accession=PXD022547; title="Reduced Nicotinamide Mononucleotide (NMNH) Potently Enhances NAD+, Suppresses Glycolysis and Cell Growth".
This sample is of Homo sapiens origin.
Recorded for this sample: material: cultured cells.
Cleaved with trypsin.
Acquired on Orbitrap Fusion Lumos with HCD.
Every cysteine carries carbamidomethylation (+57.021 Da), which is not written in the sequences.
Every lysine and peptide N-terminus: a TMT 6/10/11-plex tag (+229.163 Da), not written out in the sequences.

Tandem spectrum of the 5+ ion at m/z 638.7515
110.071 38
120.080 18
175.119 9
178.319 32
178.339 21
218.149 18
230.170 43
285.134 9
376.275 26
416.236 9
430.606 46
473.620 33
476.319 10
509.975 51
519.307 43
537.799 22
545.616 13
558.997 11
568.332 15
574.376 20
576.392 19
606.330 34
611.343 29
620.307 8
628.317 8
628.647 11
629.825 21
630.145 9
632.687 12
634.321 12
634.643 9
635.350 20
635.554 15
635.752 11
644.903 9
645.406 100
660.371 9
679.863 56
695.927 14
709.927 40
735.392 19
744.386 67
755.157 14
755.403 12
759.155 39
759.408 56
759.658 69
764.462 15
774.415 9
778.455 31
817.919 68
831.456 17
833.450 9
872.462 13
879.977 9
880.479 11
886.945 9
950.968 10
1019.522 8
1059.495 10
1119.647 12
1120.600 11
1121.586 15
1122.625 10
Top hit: KKTEDEHFEFHSRPCPTK - 99%
Elemental formula: C131[13C]16H229N33[15N]4O39S; Monoisotopic mass: 3188.7212 Da; Precursor error: -0.0 ppm; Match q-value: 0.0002; From protein: Targeting protein for Xklp2 (TPX2, Q9ULW0); Neutral mass: 3188.721 Da
Matched peaks:
110.071 38 imm H
120.080 18 imm F
175.119 9 ?
178.319 32 ?
178.339 21 ?
218.149 18 ?
230.170 43 intact tag
285.134 9 int HF
376.275 26 y_1
416.236 9 y_5++
430.606 46 b_5+++
473.620 33 b_6+++
476.319 10 ?
509.975 51 ?
519.307 43 b_7+++
537.799 22 y_7++
545.616 13 y_11+++
558.997 11 ?
568.332 15 b_8+++
574.376 20 y_3
576.392 19 ?
606.330 34 y_8++
611.343 29 b_9+++
620.307 8 ?
628.317 8 ?
628.647 11 ?
629.825 21 ?
630.145 9 ?
632.687 12 ?
634.321 12 y_13+++
634.643 9 ?
635.350 20 p-NH3^5
635.554 15 p-NH3^5 isotope
635.752 11 p-NH3^5 2nd isotope
644.903 9 ?
645.406 100 b_5++
660.371 9 b_10+++
679.863 56 y_9++
695.927 14 ?
709.927 40 b_6++
735.392 19 ?
744.386 67 y_10++
755.157 14 ?
755.403 12 ?
759.155 39 ?
759.408 56 ?
759.658 69 ?
764.462 15 ?
774.415 9 ?
778.455 31 b_7++
817.919 68 y_11++
831.456 17 y_5
833.450 9 ?
872.462 13 ?
879.977 9 ?
880.479 11 ?
886.945 9 ?
950.968 10 y_13++
1019.522 8 ?
1059.495 10 ?
1119.647 12 ?
1120.600 11 ?
1121.586 15 ?
1122.625 10 ?